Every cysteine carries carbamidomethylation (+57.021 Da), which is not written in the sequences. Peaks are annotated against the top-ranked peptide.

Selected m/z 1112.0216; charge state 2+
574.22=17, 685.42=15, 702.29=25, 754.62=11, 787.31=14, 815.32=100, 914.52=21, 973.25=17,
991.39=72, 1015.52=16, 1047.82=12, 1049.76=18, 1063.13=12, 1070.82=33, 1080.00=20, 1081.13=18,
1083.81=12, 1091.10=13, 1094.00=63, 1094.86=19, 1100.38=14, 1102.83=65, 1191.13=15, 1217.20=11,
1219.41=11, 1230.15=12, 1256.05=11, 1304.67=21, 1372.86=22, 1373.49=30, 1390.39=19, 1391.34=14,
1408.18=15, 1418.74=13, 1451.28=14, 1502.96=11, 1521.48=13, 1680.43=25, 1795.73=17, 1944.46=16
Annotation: 574.22 = y5, 702.29 = y6 +Q, 815.32 = y7 +L, 914.52 = y8 +V, 1015.52 = y9 +T, 1304.67 = y12 +SDS, 1795.73 = y16, 991.39 = y17^2 +W, 1047.82 = y18^2 +I, 1521.48 = b13, 685.42 = y6-NH3, 1390.39 = b12-H2O, 1102.83 = p-H2O^2, 1391.34 = b12-H2O M+1
Leading candidate: QIWDNDM(+15.99)SDSTVLQNVVS(+27.99)K
ID confidence: highly likely
Modified residues: oxidation on M7 and formylation on S18; Calculated mass: 2222.0161 Da; Explained intensity: 48%; Bonds covered: 9 of 18; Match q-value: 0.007

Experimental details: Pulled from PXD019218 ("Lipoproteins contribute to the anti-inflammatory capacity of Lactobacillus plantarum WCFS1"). Sample: Lactiplantibacillus plantarum WCFS1. Sample details: strain: WCFS1; material: culture supernatant proteins; medium: chemically defined medium; extract: TCA precipitation, SDS-PAGE gel slices; genotype: lgt deletion mutant; fraction: gel slice 5. Protease for the digest: trypsin. Fragment spectra were generated by CID and measured on LTQ Orbitrap. MS2 resolution: low (0.5 m/z tolerance).